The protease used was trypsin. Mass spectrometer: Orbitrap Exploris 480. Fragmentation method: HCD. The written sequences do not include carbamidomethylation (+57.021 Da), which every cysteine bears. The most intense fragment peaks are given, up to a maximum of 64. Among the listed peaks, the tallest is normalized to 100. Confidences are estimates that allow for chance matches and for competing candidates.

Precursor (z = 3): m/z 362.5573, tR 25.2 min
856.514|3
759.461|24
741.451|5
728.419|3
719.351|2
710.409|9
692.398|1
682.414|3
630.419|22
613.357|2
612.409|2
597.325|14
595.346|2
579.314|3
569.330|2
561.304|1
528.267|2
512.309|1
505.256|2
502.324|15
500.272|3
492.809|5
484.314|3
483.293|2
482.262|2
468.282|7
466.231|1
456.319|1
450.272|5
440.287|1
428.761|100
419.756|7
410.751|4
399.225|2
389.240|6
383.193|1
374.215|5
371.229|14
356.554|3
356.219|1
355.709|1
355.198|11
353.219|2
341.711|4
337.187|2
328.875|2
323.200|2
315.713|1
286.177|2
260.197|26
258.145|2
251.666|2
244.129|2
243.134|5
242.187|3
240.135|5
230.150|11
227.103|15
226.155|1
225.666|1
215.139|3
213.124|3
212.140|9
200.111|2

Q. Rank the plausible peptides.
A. TKPEKLELK, firm, 99%

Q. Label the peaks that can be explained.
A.
212.140: b(2)-H2O
213.124: b(2)-NH3
215.139: LE-CO internal
226.155: KP internal
227.103: PE internal
230.150: b(2)
240.135: EK-H2O internal
242.187: y(2)-H2O
243.134: LE internal
251.666: y(4)++
258.145: EK internal
260.197: y(2)
286.177: y(7)+++
315.713: y(5)++
328.875: y(8)+++
337.187: KPE-H2O internal
355.198: KPE internal
356.219: LEL internal
356.554: p-H2O+++
371.229: y(3)-H2O
389.240: y(3)
419.756: y(7)-H2O++
428.761: y(7)++
468.282: PEKL internal
483.293: KPEK internal
484.314: y(4)-H2O
492.809: y(8)++
500.272: EKLE internal
502.324: y(4)
597.325: PEKLE internal
612.409: y(5)-H2O
630.419: y(5)
710.409: PEKLEL internal
741.451: y(6)-H2O
759.461: y(6)
856.514: y(7)